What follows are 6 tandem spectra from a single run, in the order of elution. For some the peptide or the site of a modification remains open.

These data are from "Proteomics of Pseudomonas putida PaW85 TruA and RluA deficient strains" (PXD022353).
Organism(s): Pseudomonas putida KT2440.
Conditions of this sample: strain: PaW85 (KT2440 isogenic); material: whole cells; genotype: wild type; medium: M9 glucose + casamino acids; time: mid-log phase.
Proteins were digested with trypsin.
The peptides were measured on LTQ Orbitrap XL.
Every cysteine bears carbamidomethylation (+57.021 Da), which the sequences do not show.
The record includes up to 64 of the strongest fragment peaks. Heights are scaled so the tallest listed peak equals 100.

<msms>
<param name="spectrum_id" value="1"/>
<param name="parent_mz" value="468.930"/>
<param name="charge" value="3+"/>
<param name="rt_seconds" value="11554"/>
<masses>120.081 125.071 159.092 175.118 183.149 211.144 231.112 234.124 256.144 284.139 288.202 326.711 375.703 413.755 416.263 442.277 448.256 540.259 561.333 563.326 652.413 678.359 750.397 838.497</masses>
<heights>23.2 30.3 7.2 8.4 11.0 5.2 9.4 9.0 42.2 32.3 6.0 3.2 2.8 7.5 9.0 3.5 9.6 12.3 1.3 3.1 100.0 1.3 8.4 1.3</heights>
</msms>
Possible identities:
1. QVIEIAPLAYMR at M+1 (prob. 60%)
Peak annotations:
m/z 175.118: y1
m/z 375.703: y6++
m/z 540.259: y4
m/z 750.397: y6

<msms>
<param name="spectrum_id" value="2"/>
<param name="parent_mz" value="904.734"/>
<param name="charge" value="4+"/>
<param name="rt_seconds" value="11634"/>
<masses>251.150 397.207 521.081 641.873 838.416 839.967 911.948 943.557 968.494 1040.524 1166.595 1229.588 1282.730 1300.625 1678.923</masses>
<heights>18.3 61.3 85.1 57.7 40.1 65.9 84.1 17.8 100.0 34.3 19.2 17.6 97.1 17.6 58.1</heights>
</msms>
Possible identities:
1. HLGTVGGRFDPQGPAGQFIPGLEPLEGEIVIEKR at M+2 (prob. 60%)
Peak annotations:
m/z 251.150: b2
m/z 397.207: internal PGLE
m/z 641.873: y11++
m/z 838.416: b17++
m/z 839.967: y15++
m/z 911.948: b18++
m/z 943.557: y8
m/z 968.494: b19++
m/z 1040.524: b10
m/z 1166.595: b23++
m/z 1282.730: y11
m/z 1678.923: y15

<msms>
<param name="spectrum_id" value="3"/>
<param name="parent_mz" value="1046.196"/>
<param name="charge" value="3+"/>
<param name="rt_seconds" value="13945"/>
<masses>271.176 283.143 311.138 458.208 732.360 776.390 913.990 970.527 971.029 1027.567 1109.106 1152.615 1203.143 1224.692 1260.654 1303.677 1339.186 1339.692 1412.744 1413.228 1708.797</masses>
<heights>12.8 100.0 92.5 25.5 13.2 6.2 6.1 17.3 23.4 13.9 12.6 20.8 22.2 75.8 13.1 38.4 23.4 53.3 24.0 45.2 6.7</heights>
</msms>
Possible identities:
1. FYFASDTSYILCELSLPHGPHVIGVVGR at M+2 (prob. 60%)
Peak annotations:
m/z 283.143: a2
m/z 311.138: b2
m/z 458.208: b3
m/z 913.990: y17++
m/z 970.527: y18++
m/z 971.029: y18++ isotope
m/z 1224.692: y12
m/z 1303.677: y24++
m/z 1339.186: y25++
m/z 1339.692: y25++ isotope
m/z 1412.744: y26++

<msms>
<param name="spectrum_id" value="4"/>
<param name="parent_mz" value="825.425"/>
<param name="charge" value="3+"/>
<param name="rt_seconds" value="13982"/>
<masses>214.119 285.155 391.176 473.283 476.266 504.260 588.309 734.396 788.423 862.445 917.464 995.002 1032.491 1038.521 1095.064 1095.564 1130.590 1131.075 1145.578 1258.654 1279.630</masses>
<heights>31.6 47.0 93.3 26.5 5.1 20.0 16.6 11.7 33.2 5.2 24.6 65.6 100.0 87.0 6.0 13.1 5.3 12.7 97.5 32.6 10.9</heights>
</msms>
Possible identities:
1. VNAISPDVITAFNAALDRATEER at M+1 (prob. 60%)
Peak annotations:
m/z 214.119: b2
m/z 285.155: b3
m/z 995.002: y18++
m/z 1038.521: y19++
m/z 1095.064: y20++
m/z 1095.564: y20++ isotope
m/z 1130.590: y21++

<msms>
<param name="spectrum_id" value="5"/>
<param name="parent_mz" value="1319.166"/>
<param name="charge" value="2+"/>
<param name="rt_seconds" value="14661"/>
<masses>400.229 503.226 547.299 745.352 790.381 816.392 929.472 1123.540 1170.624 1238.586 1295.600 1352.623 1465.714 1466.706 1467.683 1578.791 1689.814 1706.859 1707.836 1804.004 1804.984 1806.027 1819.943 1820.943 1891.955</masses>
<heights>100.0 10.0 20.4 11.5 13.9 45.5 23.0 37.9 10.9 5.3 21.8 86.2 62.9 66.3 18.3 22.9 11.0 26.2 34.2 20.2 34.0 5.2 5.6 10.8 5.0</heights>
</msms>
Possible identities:
1. ATQMALEAIQILGGN[Deamidated]GYINEFPAGR at M+2 (prob. 90%)
Mods: deamidation on N15
Cleavages seen: 13 of 24
Source protein: Isovaleryl-CoA dehydrogenase, mitochondrial (ivd, Q88FM5)
Residues: 332-356
Residues whose order the peaks leave open: A1-A5, L6-E7, G16-I18, N19-E20, P22-R25
Peak annotations:
m/z 400.229: y4
m/z 503.226: b5
m/z 547.299: y5
m/z 745.352: b7
m/z 790.381: y7
m/z 816.392: b8
m/z 929.472: b9
m/z 1123.540: y10
m/z 1170.624: b11
m/z 1238.586: y11
m/z 1295.600: y12
m/z 1352.623: y13
m/z 1465.714: y14
m/z 1466.706: y14 isotope
m/z 1578.791: y15
m/z 1689.814: y16-NH3
m/z 1706.859: y16
m/z 1819.943: y17
m/z 1820.943: y17 isotope

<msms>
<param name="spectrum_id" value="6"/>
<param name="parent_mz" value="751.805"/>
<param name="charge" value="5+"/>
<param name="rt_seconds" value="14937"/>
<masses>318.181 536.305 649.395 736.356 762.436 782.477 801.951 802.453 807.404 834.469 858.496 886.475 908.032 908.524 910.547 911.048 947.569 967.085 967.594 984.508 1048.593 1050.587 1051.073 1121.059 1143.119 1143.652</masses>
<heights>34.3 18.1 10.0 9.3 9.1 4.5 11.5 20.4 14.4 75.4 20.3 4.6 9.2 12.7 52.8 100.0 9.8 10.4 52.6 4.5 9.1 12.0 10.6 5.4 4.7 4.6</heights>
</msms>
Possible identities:
1. IKINEGTVAAIQHINIVGNNVFDDETLGQLFELK at M+2 (prob. 85%)
Mods: none
Cleavages seen: 9 of 33
Source protein: Outer membrane protein assembly factor BamA (bamA, Q88HI4)
Residues: 166-199
Residues whose order the peaks leave open: I1-N15, G18-N20, V21-E25, G28-Q29, F31-K34
Peak annotations:
m/z 536.305: y4
m/z 649.395: y5
m/z 801.951: b15++
m/z 802.453: b15++ isotope
m/z 834.469: y7
m/z 858.496: b16++
m/z 908.032: b17++
m/z 908.524: b9-H2O
m/z 947.569: y8
m/z 1048.593: y9
m/z 1050.587: b20++